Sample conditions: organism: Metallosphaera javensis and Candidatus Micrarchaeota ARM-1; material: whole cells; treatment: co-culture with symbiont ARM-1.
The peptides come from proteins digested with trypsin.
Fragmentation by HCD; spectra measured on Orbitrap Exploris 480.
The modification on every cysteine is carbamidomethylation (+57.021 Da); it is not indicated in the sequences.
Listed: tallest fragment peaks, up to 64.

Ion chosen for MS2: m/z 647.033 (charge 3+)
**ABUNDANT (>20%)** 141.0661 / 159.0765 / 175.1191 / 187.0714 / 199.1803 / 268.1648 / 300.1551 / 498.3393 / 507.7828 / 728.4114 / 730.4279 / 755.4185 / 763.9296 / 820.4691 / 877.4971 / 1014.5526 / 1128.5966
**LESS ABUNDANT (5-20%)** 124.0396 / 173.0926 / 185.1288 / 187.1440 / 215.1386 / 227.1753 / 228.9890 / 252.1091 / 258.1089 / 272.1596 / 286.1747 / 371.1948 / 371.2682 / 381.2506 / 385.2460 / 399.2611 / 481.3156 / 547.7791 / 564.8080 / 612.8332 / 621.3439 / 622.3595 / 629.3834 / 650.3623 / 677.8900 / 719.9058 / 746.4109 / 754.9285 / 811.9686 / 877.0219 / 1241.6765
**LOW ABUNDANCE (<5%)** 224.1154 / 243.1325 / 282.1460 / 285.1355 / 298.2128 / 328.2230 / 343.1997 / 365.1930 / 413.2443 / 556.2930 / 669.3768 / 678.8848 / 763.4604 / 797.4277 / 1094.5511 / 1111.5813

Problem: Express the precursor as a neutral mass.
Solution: Multiplying (m/z − 1.00728) by 3 gives a neutral mass of 1938.077 Da.

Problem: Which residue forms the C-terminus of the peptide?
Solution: That is arginine (R).

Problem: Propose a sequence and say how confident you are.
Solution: GELIATLLNHFTMPLIR [near certain, 99%]

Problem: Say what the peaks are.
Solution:
175.1191 y1 +R
498.3393 y4 +PLI
629.3834 y5 +M
730.4279 y6 +T
877.4971 y7 +F
1014.5526 y8 +H
507.7828 y8^2
1128.5966 y9 +N
564.8080 y9^2
1241.6765 y10 +L
621.3439 y10^2
677.8900 y11^2 +L
728.4114 y12^2 +T
763.9296 y13^2 +A
820.4691 y14^2 +I
877.0219 y15^2 +L
187.0714 b2 +GE
300.1551 b3 +L
413.2443 b4 +I
481.3156 y4-NH3
1111.5813 y9-NH3
556.2930 y9-NH3^2
612.8332 y10-NH3^2
669.3768 y11-NH3^2
719.9058 y12-NH3^2
754.9285 y13-H2O^2
755.4185 y13-NH3^2
811.9686 y14-NH3^2
282.1460 b3-H2O
159.0765 a2
272.1596 a3
385.2460 a4
173.0926 AT internal
185.1288 IA internal
187.1440 TL-CO internal
199.1803 LI-CO internal
215.1386 TL internal
224.1154 NH-CO internal
227.1753 LI internal
243.1325 EL internal
252.1091 NH internal
268.1648 IAT-H2O internal
285.1355 HF internal
286.1747 IAT internal
298.2128 LIA internal
328.2230 TLL internal
365.1930 LNH internal
399.2611 LIAT internal

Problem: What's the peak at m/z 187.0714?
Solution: Ion b2 is the peak at m/z 187.0714: the first 2 residues (GE), charge 1+.

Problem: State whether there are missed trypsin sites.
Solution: None present.

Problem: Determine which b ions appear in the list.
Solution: b2, b3 and b4.

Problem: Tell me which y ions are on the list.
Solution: y1, y4, y5, y6, y7, y8, y9, y10, y11, y12, y13, y14 and y15.